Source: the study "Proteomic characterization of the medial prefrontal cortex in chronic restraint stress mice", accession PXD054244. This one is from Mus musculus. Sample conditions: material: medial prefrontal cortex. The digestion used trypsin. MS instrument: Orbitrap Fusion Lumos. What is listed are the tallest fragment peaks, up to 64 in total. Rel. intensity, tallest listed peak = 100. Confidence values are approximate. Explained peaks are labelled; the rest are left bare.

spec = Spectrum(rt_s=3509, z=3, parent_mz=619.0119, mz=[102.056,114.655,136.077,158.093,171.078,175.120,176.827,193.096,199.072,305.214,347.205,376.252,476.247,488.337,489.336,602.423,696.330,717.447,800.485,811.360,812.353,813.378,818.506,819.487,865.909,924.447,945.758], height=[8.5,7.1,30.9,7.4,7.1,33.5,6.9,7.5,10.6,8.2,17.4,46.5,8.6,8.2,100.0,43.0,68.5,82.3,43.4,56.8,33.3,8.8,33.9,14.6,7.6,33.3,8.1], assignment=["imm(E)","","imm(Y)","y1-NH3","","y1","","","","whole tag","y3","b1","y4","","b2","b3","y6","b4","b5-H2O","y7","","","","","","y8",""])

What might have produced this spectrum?
(+304.21)-ALIDTLLDGYETAR
Probability correct: 0.99